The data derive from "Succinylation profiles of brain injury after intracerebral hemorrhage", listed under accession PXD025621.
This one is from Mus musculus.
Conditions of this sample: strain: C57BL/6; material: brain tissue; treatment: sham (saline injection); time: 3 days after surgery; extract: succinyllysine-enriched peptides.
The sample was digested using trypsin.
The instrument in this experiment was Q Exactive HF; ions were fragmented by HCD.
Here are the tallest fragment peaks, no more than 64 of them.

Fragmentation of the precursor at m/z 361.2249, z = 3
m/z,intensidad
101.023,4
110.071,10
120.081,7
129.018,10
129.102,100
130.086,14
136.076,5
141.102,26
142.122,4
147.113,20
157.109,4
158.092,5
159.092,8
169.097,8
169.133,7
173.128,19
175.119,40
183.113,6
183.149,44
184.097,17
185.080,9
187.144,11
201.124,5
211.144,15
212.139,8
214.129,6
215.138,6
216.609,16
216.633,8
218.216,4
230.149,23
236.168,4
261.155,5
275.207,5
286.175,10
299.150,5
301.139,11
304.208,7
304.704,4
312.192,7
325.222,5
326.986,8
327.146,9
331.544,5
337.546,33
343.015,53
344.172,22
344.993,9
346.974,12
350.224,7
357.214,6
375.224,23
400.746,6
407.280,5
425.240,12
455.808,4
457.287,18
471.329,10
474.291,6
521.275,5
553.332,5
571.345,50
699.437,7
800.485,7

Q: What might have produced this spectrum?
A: APLTKPVK(succ)K
ID confidence: 99%

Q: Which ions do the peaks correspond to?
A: y1 at 147.11, y2 at 375.22, y3 at 474.29, y4 at 571.35, y4++ at 286.18, y5 at 699.44, y5++ at 350.22, y6 at 800.49, y6++ at 400.75, y7++ at 457.29, y8+++ at 337.55, b2 at 169.10, y1-H2O at 129.10, y1-NH3 at 130.09, y2-H2O at 357.21, y4-H2O at 553.33, a2 at 141.10, int(PLT) at 312.19, int(KPV) at 325.22, int(PVK(succ)) at 425.24